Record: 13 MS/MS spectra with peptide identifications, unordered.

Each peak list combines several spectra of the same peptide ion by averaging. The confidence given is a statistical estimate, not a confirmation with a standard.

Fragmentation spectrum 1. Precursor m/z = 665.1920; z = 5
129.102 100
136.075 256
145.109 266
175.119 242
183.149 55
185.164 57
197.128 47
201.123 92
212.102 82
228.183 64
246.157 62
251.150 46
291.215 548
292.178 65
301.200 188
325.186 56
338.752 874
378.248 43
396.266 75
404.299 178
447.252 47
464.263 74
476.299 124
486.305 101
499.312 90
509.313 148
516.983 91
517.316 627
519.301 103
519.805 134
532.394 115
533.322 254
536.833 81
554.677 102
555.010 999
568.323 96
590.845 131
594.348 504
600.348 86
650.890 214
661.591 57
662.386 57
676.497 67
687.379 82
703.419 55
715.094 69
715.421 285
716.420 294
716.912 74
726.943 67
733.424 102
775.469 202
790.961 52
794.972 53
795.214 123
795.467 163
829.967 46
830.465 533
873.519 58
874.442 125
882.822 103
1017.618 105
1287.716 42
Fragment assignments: imm(Y) 136.08; cleaved tag 145.11; int SI 201.12; a1 246.16; y1 291.22; y3 2+ 338.75; y4 2+ 396.27; b3 486.31; y6 2+ 509.31; y9 3+ 517.32; int PK(+144.10)Y 533.32; b7 2+ 536.83; y10 3+ 555.01; y7 2+ 590.85; b8 2+ 594.35; b4 600.35; b9 2+ 650.89; precursor-H2O 5+ 661.59; y3 676.50; b5 687.38; y8 2+ 726.94; y9 2+ 775.47; b12 2+ 830.47; int PK(+144.10)YPED 874.44; b19 3+ 882.82; y6 1017.62
First choice: (+144.10)-EVLNSIK(+144.10)DIMLDIPK(+144.10)YPEDLK(+144.10)K(+144.10)
ID confidence: secure

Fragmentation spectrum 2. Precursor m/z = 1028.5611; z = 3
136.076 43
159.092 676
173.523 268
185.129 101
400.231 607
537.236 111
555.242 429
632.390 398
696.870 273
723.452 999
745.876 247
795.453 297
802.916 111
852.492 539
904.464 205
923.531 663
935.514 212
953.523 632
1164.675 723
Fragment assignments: imm(Y) 136.08; imm(W) 159.09; int AI 185.13; y4 400.23; int PDNID 555.24; b4 632.39; y7 723.45; b5 795.45; y9 923.53; b7-H2O 935.51; b7 953.52; y12 1164.68
First choice: (+144.10)-FLNLYGTPDNIDIWIGAIAEPLLPGAR
ID confidence: probable

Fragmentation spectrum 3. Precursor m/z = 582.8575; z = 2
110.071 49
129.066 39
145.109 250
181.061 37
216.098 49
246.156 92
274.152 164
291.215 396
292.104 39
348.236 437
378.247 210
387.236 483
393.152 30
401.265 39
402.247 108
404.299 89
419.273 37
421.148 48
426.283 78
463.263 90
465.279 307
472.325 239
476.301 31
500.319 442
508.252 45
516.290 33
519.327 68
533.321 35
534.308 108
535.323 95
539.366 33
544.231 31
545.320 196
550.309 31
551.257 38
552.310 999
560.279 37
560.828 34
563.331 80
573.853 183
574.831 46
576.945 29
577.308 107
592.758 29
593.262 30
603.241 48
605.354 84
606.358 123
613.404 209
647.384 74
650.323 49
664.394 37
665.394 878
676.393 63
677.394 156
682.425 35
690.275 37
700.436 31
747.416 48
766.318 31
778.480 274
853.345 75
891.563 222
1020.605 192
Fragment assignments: cleaved tag 145.11; a1 246.16; b1 274.15; y1 291.22; y2 378.25; b2 387.24; y3 465.28; a3 472.33; b3 500.32; y4-H2O 534.31; y4 552.31; precursor-H2O 2+ 573.85; b4 613.40; y5-H2O 647.38; y5 665.39; b5-H2O 682.43; b5 700.44; y6 778.48; y7 891.56
First choice: (+144.10)-ELILSSSK(+144.10)
ID confidence: secure

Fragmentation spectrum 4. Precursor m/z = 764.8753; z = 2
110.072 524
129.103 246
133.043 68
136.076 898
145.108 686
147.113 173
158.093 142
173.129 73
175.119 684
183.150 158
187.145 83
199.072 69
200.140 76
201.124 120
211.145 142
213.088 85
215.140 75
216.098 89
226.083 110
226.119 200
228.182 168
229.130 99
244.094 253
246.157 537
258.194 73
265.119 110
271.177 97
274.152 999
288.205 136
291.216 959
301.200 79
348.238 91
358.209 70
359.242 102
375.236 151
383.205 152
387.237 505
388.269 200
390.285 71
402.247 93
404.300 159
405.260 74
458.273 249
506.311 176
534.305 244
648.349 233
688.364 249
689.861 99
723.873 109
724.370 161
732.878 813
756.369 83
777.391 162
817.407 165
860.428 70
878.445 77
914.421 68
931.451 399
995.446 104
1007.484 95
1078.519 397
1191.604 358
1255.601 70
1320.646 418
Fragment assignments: cleaved tag 145.11; y1-NH3 158.09; y1 175.12; a1 246.16; y2-NH3 271.18; b1 274.15; y2 288.21; y3-NH3 358.21; a2 359.24; y3 375.24; b2 387.24; y4-CH4SO 458.27; a3 506.31; b3 534.31; b4 648.35; y6-CH4SO 688.36; precursor-CH4SO 2+ 732.88; precursor-NH3 2+ 756.37; b5 777.39; y7-CH4SO 817.41; b6-H2O 860.43; b6 878.45; y8-CH4SO 931.45; y8 995.45; b7 1007.48; y9-CH4SO 1078.52; y10-CH4SO 1191.60; y10 1255.60
First choice: (+144.10)-ELFNETEM(+15.99)SLR
ID confidence: secure

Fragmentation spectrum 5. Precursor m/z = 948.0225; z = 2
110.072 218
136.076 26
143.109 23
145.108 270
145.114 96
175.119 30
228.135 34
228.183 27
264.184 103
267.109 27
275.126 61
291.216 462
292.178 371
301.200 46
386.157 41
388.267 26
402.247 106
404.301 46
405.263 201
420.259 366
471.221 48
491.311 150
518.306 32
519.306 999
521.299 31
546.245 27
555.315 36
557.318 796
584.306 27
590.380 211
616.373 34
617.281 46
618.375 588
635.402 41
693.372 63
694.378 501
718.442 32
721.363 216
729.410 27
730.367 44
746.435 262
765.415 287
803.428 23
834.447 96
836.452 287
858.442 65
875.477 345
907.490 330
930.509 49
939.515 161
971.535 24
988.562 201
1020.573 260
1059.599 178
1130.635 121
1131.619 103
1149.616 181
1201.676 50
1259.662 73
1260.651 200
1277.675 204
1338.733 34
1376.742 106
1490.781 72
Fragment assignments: imm(H) 110.07; cleaved tag 145.11; int LN 228.14; a1 264.18; int HE 267.11; int HH 275.13; y1 291.22; b1 292.18; y2-H2O 402.25; b2 405.26; y2 420.26; int NVQE 471.22; a3 491.31; b3 519.31; y3 557.32; a4 590.38; b4 618.38; y4 694.38; a5 718.44; b5-NH3 729.41; b5 746.44; y5 765.42; y6 836.45; b6 875.48; y7 907.49; precursor-NH3 2+ 939.52; b7-NH3 971.54; b7 988.56; y8 1020.57; b8 1059.60; b9 1130.64; y9 1149.62; b10 1201.68; y10-H2O 1259.66; y10-NH3 1260.65; y10 1277.68; b11 1338.73; y11 1376.74; y12 1490.78
First choice: (+144.10)-FLNVQELAAAHHEK(+144.10)
ID confidence: secure

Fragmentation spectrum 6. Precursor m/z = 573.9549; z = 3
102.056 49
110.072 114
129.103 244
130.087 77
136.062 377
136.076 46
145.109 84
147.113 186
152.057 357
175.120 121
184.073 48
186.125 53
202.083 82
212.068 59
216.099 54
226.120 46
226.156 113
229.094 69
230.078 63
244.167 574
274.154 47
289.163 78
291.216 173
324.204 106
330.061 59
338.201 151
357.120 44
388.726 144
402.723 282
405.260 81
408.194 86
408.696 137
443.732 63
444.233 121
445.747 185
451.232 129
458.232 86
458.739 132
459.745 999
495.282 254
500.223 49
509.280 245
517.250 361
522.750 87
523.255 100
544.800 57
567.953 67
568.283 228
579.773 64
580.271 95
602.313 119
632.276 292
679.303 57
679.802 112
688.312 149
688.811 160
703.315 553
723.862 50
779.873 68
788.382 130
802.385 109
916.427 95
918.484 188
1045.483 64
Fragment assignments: imm(E) 102.06; cleaved tag 145.11; y1 175.12; int DN-CO 202.08; int NN 229.09; int DN 230.08; b1 274.15; y2 289.16; b3 2+ 338.20; b4 2+ 402.72; b5-NH3 2+ 451.23; b5 2+ 459.75; y4-NH3 500.22; b6 2+ 509.28; y4 517.25; b7 2+ 544.80; precursor-H2O 3+ 567.95; precursor-NH3 3+ 568.28; b8 2+ 602.31; y5 632.28; y6 703.32; y11 2+ 723.86; y7 802.39; y8 916.43; b5 918.48
First choice: (+144.10)-EK(+144.10)EENVADNNNR
ID confidence: secure

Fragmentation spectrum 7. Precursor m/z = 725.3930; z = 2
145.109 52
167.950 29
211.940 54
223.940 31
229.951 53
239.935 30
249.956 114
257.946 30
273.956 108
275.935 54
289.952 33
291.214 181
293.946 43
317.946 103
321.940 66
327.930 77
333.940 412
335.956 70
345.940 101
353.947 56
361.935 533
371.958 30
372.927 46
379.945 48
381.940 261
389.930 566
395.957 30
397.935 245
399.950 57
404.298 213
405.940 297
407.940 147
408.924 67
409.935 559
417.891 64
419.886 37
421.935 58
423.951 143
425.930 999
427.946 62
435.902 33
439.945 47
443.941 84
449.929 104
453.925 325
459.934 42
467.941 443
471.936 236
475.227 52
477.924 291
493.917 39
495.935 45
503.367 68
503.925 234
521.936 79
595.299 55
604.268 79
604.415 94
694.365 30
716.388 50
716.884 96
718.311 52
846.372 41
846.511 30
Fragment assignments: cleaved tag 145.11; y1 291.21; y2 404.30; b3 475.23; y3 503.37; b4 604.27; y4 604.42; precursor-H2O 2+ 716.39; precursor-NH3 2+ 716.88; b5 718.31; b6 846.37; y6 846.51
First choice: (+144.10)-ESNENQTVLK(+144.10)
ID confidence: probable

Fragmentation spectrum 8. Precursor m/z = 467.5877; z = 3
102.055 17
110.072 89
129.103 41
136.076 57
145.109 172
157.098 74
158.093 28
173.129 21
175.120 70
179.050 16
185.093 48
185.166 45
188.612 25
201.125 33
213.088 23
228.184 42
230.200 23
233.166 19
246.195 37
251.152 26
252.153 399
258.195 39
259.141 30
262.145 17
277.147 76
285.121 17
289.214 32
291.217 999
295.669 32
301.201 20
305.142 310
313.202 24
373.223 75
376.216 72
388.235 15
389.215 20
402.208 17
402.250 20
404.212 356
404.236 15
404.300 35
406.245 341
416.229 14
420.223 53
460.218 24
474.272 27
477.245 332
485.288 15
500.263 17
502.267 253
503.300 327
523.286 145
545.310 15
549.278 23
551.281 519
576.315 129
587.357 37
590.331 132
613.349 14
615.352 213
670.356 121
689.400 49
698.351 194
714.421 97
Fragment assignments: cleaved tag 145.11; int SP-CO 157.10; int IS-CO 173.13; int SP 185.09; int IS 201.13; int PD 213.09; y3 2+ 252.15; a1 277.15; y1 291.22; y4 2+ 295.67; b1 305.14; a2 376.22; y2-H2O 388.24; y2-NH3 389.22; b2 404.21; y2 406.25; y3-H2O 485.29; y3 503.30; a3 523.29; b3 551.28; y4 590.33; a4 670.36; b4 698.35
First choice: (+144.10)-C(+57.02)VFFISPDK(+144.10)
ID confidence: secure

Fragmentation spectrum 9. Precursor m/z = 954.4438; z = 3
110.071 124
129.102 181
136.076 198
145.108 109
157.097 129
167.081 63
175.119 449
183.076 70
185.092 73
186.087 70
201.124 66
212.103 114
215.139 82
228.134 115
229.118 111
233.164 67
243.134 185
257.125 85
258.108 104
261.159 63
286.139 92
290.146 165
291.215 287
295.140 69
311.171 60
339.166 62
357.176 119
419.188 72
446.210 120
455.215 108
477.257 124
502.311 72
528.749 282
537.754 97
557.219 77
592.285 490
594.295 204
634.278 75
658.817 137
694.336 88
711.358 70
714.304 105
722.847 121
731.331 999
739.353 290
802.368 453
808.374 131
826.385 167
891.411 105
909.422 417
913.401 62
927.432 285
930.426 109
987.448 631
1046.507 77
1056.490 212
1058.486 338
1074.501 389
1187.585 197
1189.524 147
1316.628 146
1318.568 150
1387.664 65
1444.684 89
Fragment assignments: int GV-CO 129.10; cleaved tag 145.11; int GV 157.10; int PS-H2O 167.08; y1 175.12; int PS 185.09; int GQ 186.09; int VE-CO 201.12; int LE-CO 215.14; int AGV 228.13; int VE 229.12; int FL-CO 233.16; int LE 243.13; int AGQ 257.13; int QE 258.11; int FL 261.16; int GVE 286.14; y2 290.15; int EAGV 357.18; y3 419.19; b3 477.26; int PSQED 557.22; b4 592.29; y5 634.28; a5 711.36; y6-NH3 714.30; y6 731.33; b5 739.35; y7 802.37; b6-H2O 808.37; b6 826.39; b7-H2O 909.42; y8-NH3 913.40; b7 927.43; y8 930.43; y9 987.45; a8 1046.51; b8-H2O 1056.49; y10 1058.49; b8 1074.50; b9 1187.59; y11 1189.52; b10 1316.63; y12 1318.57; b11 1387.66; b12 1444.68
First choice: (+144.10)-FGQDFSTFLEAGVEMAGQAPSQEDR
ID confidence: secure

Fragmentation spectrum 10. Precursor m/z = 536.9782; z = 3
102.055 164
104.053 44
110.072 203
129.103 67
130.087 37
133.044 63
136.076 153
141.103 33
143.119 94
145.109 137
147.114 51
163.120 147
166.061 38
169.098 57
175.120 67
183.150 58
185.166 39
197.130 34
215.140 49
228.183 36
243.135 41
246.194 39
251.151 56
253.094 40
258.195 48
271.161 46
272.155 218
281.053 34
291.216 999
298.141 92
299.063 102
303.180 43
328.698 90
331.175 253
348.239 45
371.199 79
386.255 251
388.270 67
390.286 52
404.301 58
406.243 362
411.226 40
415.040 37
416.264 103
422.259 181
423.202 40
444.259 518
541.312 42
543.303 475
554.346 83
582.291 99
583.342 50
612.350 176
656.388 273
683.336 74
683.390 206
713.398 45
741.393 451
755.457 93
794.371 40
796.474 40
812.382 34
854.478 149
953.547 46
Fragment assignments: imm(E) 102.06; imm(H) 110.07; int PA-CO 141.10; cleaved tag 145.11; int PA 169.10; int EI-CO 215.14; int EI 243.14; int LH 251.15; int HD 253.09; y3 2+ 272.16; y1 291.22; int PAE 298.14; a2 303.18; y4 2+ 328.70; b2 331.18; y2 406.24; int EIPA 411.23; a3 416.26; b3 444.26; b4 541.31; y3 543.30; y9 2+ 583.34; b5 612.35; y4 656.39; a6 713.40; b6 741.39; y5 755.46; b7 854.48; b8 953.55
First choice: (+144.10)-GEIPAEIVLHDK(+144.10)
ID confidence: secure

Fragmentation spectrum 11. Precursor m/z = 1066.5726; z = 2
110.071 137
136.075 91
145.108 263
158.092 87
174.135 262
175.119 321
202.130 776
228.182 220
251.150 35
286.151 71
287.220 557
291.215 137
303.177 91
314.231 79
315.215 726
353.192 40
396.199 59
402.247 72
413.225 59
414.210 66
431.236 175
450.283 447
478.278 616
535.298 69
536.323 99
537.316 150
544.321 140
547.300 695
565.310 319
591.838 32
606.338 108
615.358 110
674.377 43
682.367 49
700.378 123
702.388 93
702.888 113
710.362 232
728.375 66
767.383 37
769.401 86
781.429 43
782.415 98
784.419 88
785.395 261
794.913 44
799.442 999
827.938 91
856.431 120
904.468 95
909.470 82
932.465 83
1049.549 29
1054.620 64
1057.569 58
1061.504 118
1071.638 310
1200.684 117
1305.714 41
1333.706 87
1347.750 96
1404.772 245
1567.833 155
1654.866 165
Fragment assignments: imm(Y) 136.08; cleaved tag 145.11; y1-NH3 158.09; a1 174.14; y1 175.12; b1 202.13; y2-NH3 286.15; a2 287.22; y2 303.18; b2 315.22; int EK(+144.10) 402.25; y3-H2O 413.23; y3-NH3 414.21; y3 431.24; a3 450.28; b3 478.28; y8 2+ 536.32; a4 537.32; y4 544.32; b4-H2O 547.30; b4 565.31; y9-H2O 2+ 591.84; int GFEK(+144.10) 606.34; y5 615.36; y10 2+ 674.38; a5 700.38; y6 702.39; y11 2+ 702.89; b5-H2O 710.36; b5 728.38; b6-H2O 767.38; y7-H2O 781.43; y7-NH3 782.42; y12 2+ 784.42; b6 785.40; b12 2+ 794.91; y7 799.44; y13 2+ 827.94; a7 904.47; y14 2+ 909.47; b7 932.47; y8-NH3 1054.62; precursor-H2O 2+ 1057.57; b8 1061.50; y8 1071.64; y9 1200.68; a9 1305.71; b9 1333.71; y10 1347.75; y11 1404.77; y12 1567.83; y13 1654.87
First choice: (+144.10)-GIYSYGFEK(+144.10)PSAIQQR
ID confidence: secure

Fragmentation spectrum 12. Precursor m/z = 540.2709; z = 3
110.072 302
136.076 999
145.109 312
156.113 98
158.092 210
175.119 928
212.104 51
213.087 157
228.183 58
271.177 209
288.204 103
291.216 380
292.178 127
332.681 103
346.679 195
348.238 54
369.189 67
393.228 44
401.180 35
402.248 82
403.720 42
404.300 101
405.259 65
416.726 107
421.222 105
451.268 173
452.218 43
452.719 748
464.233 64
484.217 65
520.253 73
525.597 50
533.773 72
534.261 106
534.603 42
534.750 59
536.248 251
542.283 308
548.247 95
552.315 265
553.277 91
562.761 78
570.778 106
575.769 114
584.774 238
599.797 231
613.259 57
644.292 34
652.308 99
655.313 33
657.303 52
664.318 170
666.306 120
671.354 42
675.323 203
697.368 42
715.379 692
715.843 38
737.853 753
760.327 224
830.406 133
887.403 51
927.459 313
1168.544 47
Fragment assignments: imm(Y) 136.08; cleaved tag 145.11; y1-NH3 158.09; y1 175.12; int PD 213.09; y2-NH3 271.18; y2 288.20; b1 292.18; b4 2+ 346.68; int DRP 369.19; a2 393.23; int EDR 401.18; b2 421.22; y3 451.27; b6 2+ 452.72; y7 2+ 464.23; int DRPD 484.22; y8-NH3 2+ 533.77; b3 536.25; y8 2+ 542.28; y4 552.32; b8-H2O 2+ 575.77; b8 2+ 584.77; y9 2+ 599.80; y10-H2O 2+ 655.31; b9-H2O 2+ 657.30; y10 2+ 664.32; b9 2+ 666.31; b4-NH3 675.32; y5-H2O 697.37; y5 715.38; y6 830.41; b6-NH3 887.40; y7 927.46; b8 1168.54
First choice: (+144.10)-FEDRPDYTYLR
ID confidence: secure

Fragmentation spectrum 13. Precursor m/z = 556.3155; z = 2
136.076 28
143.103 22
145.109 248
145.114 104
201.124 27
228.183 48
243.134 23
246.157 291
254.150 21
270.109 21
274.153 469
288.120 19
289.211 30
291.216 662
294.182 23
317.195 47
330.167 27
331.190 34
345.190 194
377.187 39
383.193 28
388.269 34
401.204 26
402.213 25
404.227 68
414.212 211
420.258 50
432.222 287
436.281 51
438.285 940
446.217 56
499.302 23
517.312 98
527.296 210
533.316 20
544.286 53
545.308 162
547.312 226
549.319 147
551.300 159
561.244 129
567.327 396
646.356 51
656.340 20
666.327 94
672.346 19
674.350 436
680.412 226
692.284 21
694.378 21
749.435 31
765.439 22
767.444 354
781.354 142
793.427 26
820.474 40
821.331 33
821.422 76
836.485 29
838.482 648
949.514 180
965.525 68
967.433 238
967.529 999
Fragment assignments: cleaved tag 145.11; int SL 201.12; int LE 243.13; a1 246.16; b1 274.15; y1 291.22; a2 317.20; int SLE 330.17; b2 345.19; int ASLE 401.20; a3 404.23; b3-H2O 414.21; b3 432.22; y2 438.29; a4 517.31; b4-H2O 527.30; b4 545.31; precursor-H2O 2+ 547.31; y3-H2O 549.32; y3 567.33; a5 646.36; b5-H2O 656.34; b5 674.35; y4 680.41; y5-H2O 749.44; y5 767.44; a6 793.43; y6-H2O 820.47; b6 821.42; y6 838.48
First choice: (+144.10)-EASLEFK(+144.10)
ID confidence: secure

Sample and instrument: Biological source: Plasmodium falciparum. Fragmented using HCD.